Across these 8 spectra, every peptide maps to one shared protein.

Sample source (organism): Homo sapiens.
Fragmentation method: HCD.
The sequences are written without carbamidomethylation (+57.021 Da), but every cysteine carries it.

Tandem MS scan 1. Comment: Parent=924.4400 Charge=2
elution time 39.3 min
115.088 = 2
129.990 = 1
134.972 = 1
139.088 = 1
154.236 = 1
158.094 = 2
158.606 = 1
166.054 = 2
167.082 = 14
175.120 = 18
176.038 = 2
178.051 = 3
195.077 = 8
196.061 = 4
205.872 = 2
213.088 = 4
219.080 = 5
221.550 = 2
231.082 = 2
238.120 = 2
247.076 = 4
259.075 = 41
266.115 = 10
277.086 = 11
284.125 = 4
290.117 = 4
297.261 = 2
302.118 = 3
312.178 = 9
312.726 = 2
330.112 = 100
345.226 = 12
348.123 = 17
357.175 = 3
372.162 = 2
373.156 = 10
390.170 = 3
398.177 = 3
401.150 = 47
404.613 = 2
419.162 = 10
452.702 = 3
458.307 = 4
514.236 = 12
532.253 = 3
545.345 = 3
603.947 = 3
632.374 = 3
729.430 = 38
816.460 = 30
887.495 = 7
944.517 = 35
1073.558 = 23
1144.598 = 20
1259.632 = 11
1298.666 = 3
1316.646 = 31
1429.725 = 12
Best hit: EM[Oxidation]AALGDAEGASPSSLGLR (very likely)
Assigned peaks: 330.112 [b3-18] | 401.150 [b4-18] | 259.075 [b2-18] | 729.430 [y7] | 944.517 [y10] | 1316.646 [y14] | 816.460 [y8] | 1073.558 [y11] | 1144.598 [y12] | 175.120 [y1] | 348.123 [b3] | 514.236 [b5-18] | 1429.725 [y15] | 345.226 [y3] | 277.086 [b2] | 1259.632 [y13] | 419.162 [b4] | 887.495 [y9] | 219.080 [internal M[Oxidation]A] | 458.307 [y4] | 290.117 [internal M[Oxidation]AA] | 284.125 [b3-64] | 213.088 [b2-64] | 545.345 [y5] | 632.374 [y6] | 158.094 [y1-17]

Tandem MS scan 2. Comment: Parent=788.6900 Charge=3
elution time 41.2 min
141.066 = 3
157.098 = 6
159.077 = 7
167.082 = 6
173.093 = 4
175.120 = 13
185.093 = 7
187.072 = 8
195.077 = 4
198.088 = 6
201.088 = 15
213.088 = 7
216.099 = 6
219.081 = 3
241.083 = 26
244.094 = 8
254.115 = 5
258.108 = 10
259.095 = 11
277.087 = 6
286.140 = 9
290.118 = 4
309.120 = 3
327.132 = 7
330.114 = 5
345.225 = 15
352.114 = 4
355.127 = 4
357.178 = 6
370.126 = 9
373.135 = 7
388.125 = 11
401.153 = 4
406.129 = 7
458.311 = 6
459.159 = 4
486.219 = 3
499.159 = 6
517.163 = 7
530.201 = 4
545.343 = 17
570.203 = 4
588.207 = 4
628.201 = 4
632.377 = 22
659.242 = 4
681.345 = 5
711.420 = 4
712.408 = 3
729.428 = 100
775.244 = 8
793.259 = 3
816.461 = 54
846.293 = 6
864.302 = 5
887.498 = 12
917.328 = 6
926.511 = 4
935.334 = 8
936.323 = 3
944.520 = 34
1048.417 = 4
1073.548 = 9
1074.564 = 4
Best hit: EEEEEM[Oxidation]AALGDAEGASPSSLGLR (near certain)
Assigned peaks: 729.428 [y7] | 816.461 [y8] | 944.520 [y10] | 241.083 [b2-18] | 632.377 [y6] | 545.343 [y5] | 201.088 [internal AE] | 345.225 [y3] | 175.120 [y1] | 887.498 [y9] | 259.095 [b2] | 258.108 [internal AEG] | 286.140 [internal LGD] | 370.126 [b3-18] | 187.072 [internal DA] | 775.244 [b6-18] | 935.334 [b8] | 244.094 [internal GDA] | 373.135 [internal GDAE] | 159.077 [internal AS] | 185.093 [internal SP] | 406.129 [internal EEM[Oxidation]] | 458.311 [y4] | 277.087 [internal EM[Oxidation]] | 846.293 [b7-18] | 917.328 [b8-18] | 167.082 [internal SP-18] | 216.099 [internal GAS] | 198.088 [internal GAS-18] | 157.098 [internal SP-28] | 357.178 [internal ALGD] | 864.302 [b7] | 926.511 [y10-18] | 173.093 [internal AE-28] | 1048.417 [b9] | 290.118 [internal M[Oxidation]AA] | 711.420 [y7-18] | 219.081 [internal M[Oxidation]A] | 141.066 [internal AS-18] | 712.408 [y7-17] | 793.259 [b6]

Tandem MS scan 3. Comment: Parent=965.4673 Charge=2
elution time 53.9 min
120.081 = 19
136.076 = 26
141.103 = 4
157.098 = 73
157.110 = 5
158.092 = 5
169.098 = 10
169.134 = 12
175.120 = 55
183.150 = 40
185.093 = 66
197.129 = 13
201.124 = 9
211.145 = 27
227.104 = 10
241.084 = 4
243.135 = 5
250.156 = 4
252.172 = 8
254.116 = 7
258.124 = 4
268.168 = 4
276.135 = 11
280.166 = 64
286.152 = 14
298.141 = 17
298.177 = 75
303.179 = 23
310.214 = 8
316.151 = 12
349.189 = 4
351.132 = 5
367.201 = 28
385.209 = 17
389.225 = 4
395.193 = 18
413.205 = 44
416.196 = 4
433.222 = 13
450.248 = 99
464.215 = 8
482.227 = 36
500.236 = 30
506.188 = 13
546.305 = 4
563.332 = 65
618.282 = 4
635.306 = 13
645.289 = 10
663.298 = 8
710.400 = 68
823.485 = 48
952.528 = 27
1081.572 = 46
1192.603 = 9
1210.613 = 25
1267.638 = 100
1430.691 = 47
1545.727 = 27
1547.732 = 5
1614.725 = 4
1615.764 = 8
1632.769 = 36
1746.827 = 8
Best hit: SPLSDYGEEELFIFQR (near certain)
Assigned peaks: 1267.638 [y10] | 450.248 [y3] | 298.177 [b3] | 157.098 [a2] | 710.400 [y5] | 185.093 [b2] | 563.332 [y4] | 280.166 [b3-18] | 175.120 [y1] | 823.485 [y6] | 1430.691 [y11] | 1081.572 [y8] | 413.205 [internal PLSD] | 183.150 [internal PL-28] | 482.227 [b5-18] | 1632.769 [y13] | 500.236 [b5] | 367.201 [b4-18] | 1545.727 [y12] | 952.528 [y7] | 211.145 [internal PL] | 136.076 [Imm-Y] | 1210.613 [y9] | 303.179 [y2] | 120.081 [Imm-F] | 385.209 [b4] | 298.141 [internal LSD-18] | 286.152 [y2-17] | 635.306 [a6] | 433.222 [y3-17] | 316.151 [internal LSD] | 276.135 [internal FQ] | 645.289 [b6-18] | 1192.603 [y9-18] | 201.124 [internal LS] | 663.298 [b6] | 158.092 [y1-17] | 157.110 [y1-18] | 243.135 [internal EL] | 546.305 [y4-17]

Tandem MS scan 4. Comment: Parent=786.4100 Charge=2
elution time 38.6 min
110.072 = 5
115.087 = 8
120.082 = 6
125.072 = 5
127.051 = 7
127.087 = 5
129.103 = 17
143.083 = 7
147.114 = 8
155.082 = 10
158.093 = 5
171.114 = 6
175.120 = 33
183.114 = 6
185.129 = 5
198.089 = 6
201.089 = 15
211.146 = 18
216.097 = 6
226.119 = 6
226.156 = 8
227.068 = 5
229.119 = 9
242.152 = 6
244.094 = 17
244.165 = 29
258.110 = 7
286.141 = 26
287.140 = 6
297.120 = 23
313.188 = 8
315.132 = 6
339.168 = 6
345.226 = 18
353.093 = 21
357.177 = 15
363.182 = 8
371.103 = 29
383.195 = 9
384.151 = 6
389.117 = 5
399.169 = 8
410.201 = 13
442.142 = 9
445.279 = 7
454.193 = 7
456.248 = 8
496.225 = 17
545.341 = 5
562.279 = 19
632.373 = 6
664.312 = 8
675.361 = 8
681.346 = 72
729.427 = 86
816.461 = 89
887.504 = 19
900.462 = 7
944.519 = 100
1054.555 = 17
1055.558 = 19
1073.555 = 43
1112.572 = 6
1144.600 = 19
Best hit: AALGDAEGASPSSLGLR (near certain)
Assigned peaks: 944.519 [y10] | 816.461 [y8] | 729.427 [y7] | 1073.555 [y11] | 175.120 [y1] | 286.141 [internal LGD] | 1055.558 [y11-18] | 1144.600 [y12] | 887.504 [y9] | 345.226 [y3] | 244.094 [internal GDA] | 357.177 [internal ALGD] | 201.089 [internal AE] | 410.201 [b5-18] | 115.087 [a2] | 313.188 [b4] | 258.110 [internal AEG] | 143.083 [b2] | 171.114 [internal LG] | 242.152 [internal ALG] | 216.097 [internal GAS] | 198.089 [internal GAS-18] | 632.373 [y6] | 185.129 [internal AL] | 158.093 [y1-17] | 125.072 [b2-18] | 545.341 [y5]

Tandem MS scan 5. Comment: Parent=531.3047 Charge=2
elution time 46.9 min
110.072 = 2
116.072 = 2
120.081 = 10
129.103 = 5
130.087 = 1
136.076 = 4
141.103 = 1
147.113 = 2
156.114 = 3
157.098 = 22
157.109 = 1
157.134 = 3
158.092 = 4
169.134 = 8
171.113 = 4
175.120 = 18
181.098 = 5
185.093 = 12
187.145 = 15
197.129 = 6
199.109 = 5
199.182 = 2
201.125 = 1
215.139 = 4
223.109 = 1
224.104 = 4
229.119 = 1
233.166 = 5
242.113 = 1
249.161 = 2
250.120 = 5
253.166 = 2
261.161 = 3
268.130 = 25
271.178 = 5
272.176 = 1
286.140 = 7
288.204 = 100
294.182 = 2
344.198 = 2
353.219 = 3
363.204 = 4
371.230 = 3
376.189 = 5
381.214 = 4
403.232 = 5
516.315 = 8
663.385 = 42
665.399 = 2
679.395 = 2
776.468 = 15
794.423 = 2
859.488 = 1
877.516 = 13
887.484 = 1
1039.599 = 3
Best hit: SPTIFIDLR (near certain)
Assigned peaks: 288.204 [y2] | 663.385 [y5] | 268.130 [b3-18] | 157.098 [a2] | 175.120 [y1] | 776.468 [y6] | 187.145 [internal TI-28] | 877.516 [y7] | 185.093 [b2] | 120.081 [Imm-F] | 516.315 [y4] | 286.140 [b3] | 197.129 [internal TI-18] | 181.098 [internal PT-18] | 271.178 [y2-17] | 403.232 [y3] | 233.166 [internal IF-28] | 376.189 [internal FID] | 199.109 [internal PT] | 381.214 [b4-18] | 215.139 [internal TI] | 158.092 [y1-17] | 171.113 [internal PT-28] | 261.161 [internal IF] | 201.125 [internal ID-28] | 157.109 [y1-18] | 887.484 [b8] | 229.119 [internal ID]

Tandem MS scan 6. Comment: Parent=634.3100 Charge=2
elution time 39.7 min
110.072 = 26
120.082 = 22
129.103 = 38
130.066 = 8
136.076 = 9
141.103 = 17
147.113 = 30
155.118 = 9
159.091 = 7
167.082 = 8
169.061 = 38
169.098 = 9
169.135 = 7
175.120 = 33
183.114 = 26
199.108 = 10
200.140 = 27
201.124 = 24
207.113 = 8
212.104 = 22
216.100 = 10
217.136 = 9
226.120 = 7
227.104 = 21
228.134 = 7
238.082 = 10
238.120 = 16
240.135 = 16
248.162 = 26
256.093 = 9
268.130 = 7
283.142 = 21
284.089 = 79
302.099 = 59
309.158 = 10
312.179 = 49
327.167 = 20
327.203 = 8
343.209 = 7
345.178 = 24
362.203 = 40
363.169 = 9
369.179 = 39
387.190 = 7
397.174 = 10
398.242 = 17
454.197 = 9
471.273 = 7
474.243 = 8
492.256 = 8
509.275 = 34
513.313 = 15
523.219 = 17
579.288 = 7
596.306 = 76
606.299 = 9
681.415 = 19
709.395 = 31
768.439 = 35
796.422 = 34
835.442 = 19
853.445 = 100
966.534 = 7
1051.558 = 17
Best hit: EGDLGSLSFNTK (very likely)
Assigned peaks: 853.445 [y8] | 284.089 [b3-18] | 596.306 [y5] | 302.099 [b3] | 362.203 [y3] | 169.061 [b2-18] | 129.103 [y1-18] | 796.422 [y7] | 509.275 [y4] | 709.395 [y6] | 147.113 [y1] | 183.114 [internal SL-18] | 248.162 [y2] | 345.178 [y3-17] | 201.124 [internal SL] | 120.082 [Imm-F] | 835.442 [y8-18] | 216.100 [internal NT] | 397.174 [b4-18] | 454.197 [b5-18] | 363.169 [internal FNT] | 579.288 [y5-17] | 966.534 [y9]

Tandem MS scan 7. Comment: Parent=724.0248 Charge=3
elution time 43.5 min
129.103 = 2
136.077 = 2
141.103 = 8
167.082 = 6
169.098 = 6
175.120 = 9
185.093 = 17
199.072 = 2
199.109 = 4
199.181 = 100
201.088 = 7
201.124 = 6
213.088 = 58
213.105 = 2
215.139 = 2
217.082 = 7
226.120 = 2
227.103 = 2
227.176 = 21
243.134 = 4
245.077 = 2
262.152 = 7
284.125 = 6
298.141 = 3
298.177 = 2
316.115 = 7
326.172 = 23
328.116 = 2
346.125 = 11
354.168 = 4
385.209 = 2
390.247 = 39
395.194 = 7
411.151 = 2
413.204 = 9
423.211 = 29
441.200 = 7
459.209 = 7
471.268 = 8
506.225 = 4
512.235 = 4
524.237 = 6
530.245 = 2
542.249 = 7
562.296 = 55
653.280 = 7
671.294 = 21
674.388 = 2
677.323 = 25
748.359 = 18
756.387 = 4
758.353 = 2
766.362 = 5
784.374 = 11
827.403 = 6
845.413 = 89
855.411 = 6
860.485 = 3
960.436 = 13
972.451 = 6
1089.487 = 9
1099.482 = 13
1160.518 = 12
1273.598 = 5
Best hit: LIPDLSEELAEDPADGDKSR (near certain)
Assigned peaks: 199.181 [a2] | 845.413 [y8] | 213.088 [internal PD] | 562.296 [y5] | 390.247 [y3] | 423.211 [y8^2] | 677.323 [y6] | 326.172 [internal IPD] | 227.176 [b2] | 671.294 [internal PDLSEE] | 748.359 [y7] | 185.093 [internal PD-28] | 960.436 [y9] | 1160.518 [y11] | 346.125 [internal SEE] | 1089.487 [y10] | 413.204 [internal PDLS] | 175.120 [y1] | 141.103 [internal PA-28] | 262.152 [y2] | 316.115 [internal AED] | 201.088 [internal AE] | 217.082 [internal SE] | 459.209 [internal LSEE] | 542.249 [internal PDLSE] | 284.125 [internal DPA] | 169.098 [internal PA] | 201.124 [internal LS] | 827.403 [y8-18] | 972.451 [y18^2] | 1273.598 [y12] | 243.134 [internal EL] | 245.077 [internal ED] | 199.072 [internal SE-18] | 328.116 [internal SEE-18] | 215.139 [internal EL-28]

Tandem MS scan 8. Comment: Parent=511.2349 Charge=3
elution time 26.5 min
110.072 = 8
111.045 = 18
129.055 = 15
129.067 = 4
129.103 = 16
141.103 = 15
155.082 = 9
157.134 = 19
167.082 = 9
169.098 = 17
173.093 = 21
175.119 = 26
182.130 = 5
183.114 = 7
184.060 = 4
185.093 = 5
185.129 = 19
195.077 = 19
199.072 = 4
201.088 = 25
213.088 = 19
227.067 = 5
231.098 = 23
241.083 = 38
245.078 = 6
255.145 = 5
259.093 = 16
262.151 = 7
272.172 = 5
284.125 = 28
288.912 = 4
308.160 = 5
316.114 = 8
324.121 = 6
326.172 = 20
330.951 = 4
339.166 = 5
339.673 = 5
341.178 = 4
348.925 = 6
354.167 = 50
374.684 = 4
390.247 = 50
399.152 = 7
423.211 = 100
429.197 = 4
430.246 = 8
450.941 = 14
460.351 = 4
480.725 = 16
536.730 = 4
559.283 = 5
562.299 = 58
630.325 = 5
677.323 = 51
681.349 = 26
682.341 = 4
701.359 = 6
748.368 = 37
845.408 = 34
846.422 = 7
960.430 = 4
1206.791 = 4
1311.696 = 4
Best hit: EELAEDPADGDKSR (near certain)
Assigned peaks: 423.211 [y8^2] | 562.299 [y5] | 677.323 [y6] | 390.247 [y3] | 354.167 [b3-18] | 241.083 [b2-18] | 748.368 [y7] | 845.408 [y8] | 284.125 [internal DPA] | 175.119 [y1] | 201.088 [internal AE] | 231.098 [a2] | 173.093 [internal AE-28] | 157.134 [internal LA-28] | 213.088 [internal DP] | 185.129 [internal LA] | 169.098 [internal PA] | 480.725 [y9^2] | 259.093 [b2] | 141.103 [internal PA-28] | 316.114 [internal AED] | 399.152 [internal DPAD] | 262.151 [y2] | 245.078 [internal ED] | 227.067 [internal ED-18] | 339.166 [y6^2] | 185.093 [internal DP-28] | 429.197 [internal LAED] | 374.684 [y7^2] | 960.430 [y9] | 536.730 [y10-17^2]

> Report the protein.
Dynein axonemal assembly factor 8 (DNAAF8, Q8IYS4).

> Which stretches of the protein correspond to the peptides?
SPLSDYGEEELFIFQR (41-56), LIPDLSEELAEDPADGDKSR (61-80), EELAEDPADGDKSR (67-80), EGDLGSLSFNTK (148-159), SPTIFIDLR (374-382), EEEEEMAALGDAEGASPSSLGLR (405-427), EMAALGDAEGASPSSLGLR (409-427), AALGDAEGASPSSLGLR (411-427).

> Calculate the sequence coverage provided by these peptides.
A total of 80 of 520 residues (15%).